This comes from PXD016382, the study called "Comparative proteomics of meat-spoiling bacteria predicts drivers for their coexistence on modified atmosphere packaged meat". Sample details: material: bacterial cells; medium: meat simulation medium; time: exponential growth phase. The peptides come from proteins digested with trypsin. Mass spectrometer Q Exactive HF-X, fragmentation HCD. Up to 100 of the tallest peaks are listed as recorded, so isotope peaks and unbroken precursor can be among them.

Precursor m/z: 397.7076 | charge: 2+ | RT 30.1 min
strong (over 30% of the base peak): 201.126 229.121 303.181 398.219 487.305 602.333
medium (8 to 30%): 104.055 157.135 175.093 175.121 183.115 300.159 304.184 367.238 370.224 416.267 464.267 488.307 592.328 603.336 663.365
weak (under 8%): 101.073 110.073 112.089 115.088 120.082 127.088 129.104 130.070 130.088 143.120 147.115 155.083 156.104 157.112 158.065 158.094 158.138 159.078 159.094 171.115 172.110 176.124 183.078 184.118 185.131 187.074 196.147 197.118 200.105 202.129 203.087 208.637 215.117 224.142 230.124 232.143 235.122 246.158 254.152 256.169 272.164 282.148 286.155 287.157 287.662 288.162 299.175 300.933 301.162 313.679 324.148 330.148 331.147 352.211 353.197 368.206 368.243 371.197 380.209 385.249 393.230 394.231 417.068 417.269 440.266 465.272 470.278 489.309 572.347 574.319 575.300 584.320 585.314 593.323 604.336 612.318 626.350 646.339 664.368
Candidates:
1. MAQAFAR (prob. 95%)
Chemical formula: C34H55N11O9S
Precursor error: +12.8 ppm
Share of listed intensity explained: 14%
Bond coverage: 6 of 6
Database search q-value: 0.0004
Precursor neutral mass: 793.401 Da
Cleavage: one end was not made by the enzyme
Stretches of unproven order: none
Peak identities: 592.328 -> y5, 663.365 -> y6, 175.121 -> y1, 464.267 -> y4, 175.093 -> a2, 104.055 -> immonium M, 101.073 -> immonium Q, 393.230 -> y3, 158.094 -> y1-NH3, 575.300 -> y5-NH3, 203.087 -> b2, 664.368 -> y6 M+1, 120.082 -> immonium F, 246.158 -> y2, 465.272 -> y4 M+1, 112.089 -> immonium R-NH3, 646.339 -> y6-NH3, 331.147 -> b3, 176.124 -> y1 M+1, 394.231 -> y3 M+1